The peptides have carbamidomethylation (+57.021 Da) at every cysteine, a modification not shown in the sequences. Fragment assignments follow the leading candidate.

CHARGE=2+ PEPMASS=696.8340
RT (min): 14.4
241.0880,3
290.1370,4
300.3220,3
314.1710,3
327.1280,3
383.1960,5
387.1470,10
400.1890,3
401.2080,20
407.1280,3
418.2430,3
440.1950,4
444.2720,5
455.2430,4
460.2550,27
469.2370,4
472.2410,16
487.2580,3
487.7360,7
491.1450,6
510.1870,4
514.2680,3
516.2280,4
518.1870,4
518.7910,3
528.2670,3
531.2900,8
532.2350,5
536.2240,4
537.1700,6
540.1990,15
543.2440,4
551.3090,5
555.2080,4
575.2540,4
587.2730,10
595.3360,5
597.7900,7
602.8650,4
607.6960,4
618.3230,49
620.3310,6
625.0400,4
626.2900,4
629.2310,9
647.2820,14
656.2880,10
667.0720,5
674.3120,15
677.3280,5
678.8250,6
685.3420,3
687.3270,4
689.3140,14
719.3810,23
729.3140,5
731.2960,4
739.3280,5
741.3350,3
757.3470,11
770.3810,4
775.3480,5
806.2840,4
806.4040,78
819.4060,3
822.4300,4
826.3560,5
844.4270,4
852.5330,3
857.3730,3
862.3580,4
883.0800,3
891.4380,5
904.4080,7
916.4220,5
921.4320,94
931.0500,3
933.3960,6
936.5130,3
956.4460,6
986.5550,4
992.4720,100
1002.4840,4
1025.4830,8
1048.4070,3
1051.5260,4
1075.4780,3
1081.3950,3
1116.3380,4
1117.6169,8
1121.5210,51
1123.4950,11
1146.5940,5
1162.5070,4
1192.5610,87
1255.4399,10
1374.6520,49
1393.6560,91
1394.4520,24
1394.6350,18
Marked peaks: 460.2550 y4 | 531.2900 y5 +A | 618.3230 y6 +S | 719.3810 y7 +T | 806.4040 y8 +S | 921.4320 y9 +D | 992.4720 y10 +A | 1121.5210 y11 +E | 1192.5610 y12 +A | 401.2080 b4 | 472.2410 b5 +A | 587.2730 b6 +D | 674.3120 b7 +S | 775.3480 b8 +T | 514.2680 y5-NH3 | 904.4080 y9-NH3 | 487.7360 y10-H2O^2+ | 383.1960 b4-H2O | 656.2880 b7-H2O | 757.3470 b8-H2O | 314.1710 int(LAE)
Candidates:
1. SLAEADSTSAN(deam)GLR (90%)
Theoretical neutral mass: 1391.6529 Da; Precursor error: +0.4 ppm; Matched intensity: 53%; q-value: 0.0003; Observed mass: 1391.653 Da; Order not shown by the fragments: S1-L2, N11-R14

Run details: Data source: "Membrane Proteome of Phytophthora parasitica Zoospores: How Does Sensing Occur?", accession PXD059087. organism=Phytophthora nicotianae. Conditions of this sample: material: zoospore flagella membrane fraction; time: zoospore stage; medium: V8 liquid medium, then 2% water agar for 7 days, zoospores released in water; extract: membrane-enriched (Mem-PER), SDS-PAGE gel band in-gel tryptic digest. Cleaved with trypsin. The peptides were measured on timsTOF Pro.